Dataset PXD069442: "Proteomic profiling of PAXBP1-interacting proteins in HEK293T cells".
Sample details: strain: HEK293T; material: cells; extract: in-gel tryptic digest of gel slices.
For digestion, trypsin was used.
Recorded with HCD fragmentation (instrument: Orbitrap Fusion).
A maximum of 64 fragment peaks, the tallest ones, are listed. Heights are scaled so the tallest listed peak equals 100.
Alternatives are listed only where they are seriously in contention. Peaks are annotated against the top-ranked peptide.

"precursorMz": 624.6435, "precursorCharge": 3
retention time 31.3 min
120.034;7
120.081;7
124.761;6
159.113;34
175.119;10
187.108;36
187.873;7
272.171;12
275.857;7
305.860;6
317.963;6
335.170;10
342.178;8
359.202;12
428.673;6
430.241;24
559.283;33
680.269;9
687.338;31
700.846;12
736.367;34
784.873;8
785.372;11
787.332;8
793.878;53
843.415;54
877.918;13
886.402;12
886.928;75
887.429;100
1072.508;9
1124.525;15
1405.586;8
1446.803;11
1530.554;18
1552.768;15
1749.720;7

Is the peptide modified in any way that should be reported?
No, none to report.

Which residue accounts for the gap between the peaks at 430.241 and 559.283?
The gap equals 129.042 and corresponds to glutamate (E), which has a residue mass of 129.043.

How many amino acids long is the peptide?
Residue count: 19.

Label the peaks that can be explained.
175.119 = y1 +R, 272.171 = y2 +P, 359.202 = y3 +S, 430.241 = y4 +A, 559.283 = y5 +E, 687.338 = y6 +Q, 700.846 = y14^2, 736.367 = y15^2 +A, 793.878 = y16^2 +D, 843.415 = y17^2 +V, 886.928 = y18^2 +S, 187.108 = b2 +VS, 1072.508 = b12, 342.178 = y3-17, 335.170 = y6-18^2, 784.873 = y16-18^2, 785.372 = y16-17^2, 877.918 = y18-18^2, 159.113 = a2, 887.429 = y18^2 13C

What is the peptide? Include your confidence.
VSVDAGRGGGESLQEASPR (99%)

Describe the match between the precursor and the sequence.
That is an error of -2.5 ppm, since the calculated m/z is 624.6450.

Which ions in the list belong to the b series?
b2 and b12.

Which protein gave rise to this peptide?
Isoform 5 of RNA-binding protein 10 (RBM10, P98175-5), residues 14 to 32.

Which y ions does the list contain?
y1, y2, y3, y4, y5, y6, y14, y15, y16, y17 and y18.